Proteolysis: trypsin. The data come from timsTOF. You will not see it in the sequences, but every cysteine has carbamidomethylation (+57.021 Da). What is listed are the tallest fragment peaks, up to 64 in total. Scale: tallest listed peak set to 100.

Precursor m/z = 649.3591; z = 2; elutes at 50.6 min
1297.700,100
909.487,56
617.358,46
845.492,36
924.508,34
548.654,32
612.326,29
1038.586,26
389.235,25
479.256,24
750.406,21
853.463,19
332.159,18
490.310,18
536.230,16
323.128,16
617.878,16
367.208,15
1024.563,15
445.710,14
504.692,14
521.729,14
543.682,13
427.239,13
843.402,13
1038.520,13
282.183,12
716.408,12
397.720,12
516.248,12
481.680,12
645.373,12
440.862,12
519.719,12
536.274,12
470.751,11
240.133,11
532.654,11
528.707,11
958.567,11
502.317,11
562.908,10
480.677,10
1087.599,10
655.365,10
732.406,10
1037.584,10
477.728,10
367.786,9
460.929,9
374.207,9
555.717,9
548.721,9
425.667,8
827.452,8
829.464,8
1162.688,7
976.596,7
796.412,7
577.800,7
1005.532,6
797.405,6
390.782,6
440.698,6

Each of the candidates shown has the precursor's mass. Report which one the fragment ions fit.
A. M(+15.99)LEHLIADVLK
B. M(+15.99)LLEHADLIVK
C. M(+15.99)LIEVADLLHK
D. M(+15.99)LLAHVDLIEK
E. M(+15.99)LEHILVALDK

Choice D, M(+15.99)LLAHVDLIEK.

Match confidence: firm
Annotated peaks:
- b3, 374.207
- y3, 389.235
- y7^2+, 427.239
- y4, 502.317
- y5, 617.358
- y6, 716.408
- b7, 796.412
- y7, 853.463
- b8, 909.487
- y8, 924.508
- b9-64, 958.567
- y9, 1037.584
- b10-64, 1087.599
- prec, 1297.700